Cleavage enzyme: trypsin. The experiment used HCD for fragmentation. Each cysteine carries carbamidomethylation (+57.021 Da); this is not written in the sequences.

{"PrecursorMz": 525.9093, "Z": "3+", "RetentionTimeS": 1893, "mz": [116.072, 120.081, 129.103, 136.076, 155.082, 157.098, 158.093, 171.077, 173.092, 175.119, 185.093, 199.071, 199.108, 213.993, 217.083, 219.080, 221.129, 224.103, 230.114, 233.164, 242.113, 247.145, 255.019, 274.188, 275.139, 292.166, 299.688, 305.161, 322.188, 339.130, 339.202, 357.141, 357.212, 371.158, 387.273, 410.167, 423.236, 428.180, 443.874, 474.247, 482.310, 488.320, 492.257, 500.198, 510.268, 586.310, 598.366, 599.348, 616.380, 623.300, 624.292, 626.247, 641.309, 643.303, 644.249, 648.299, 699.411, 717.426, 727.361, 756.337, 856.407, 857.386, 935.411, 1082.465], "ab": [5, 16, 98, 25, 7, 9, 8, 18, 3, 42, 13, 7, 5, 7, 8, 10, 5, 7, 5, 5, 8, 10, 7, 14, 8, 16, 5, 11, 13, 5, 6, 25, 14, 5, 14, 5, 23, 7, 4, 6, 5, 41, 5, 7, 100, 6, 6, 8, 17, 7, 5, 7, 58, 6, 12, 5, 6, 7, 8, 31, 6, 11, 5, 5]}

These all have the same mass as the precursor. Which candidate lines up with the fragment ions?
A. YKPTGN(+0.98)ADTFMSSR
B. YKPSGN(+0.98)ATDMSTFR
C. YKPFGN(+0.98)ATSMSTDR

B - YKPSGN(+0.98)ATDMSTFR. Matched b and y ion counts: 2 for A, 10 for B and 2 for C.

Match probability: 98%
Fragment matches: 510.27 is y4 | 641.31 is y5 | 175.12 is y1 | 756.34 is y6 | 136.08 is Imm-Y | 357.14 is int(PSGN(+0.98)) | 423.24 is y3 | 120.08 is Imm-F | 292.17 is b2 | 185.09 is int(PS) | 322.19 is y2 | 305.16 is y2-NH3 | 857.39 is y7 | 219.08 is int(MS) | 157.10 is int(PS-CO) | 217.08 is int(TD) | 158.09 is y1-NH3 | 242.11 is int(PSG) | 275.14 is b2-NH3 | 428.18 is int(PSGN(+0.98)A) | 224.10 is int(PSG-H2O) | 623.30 is y5-H2O | 155.08 is int(AT-H2O) | 199.07 is int(TD-H2O) | 648.30 is b6 | 935.41 is b9 | 230.11 is b4-NH3^2 | 1082.47 is y10-H2O | 492.26 is y4-H2O | 173.09 is int(AT)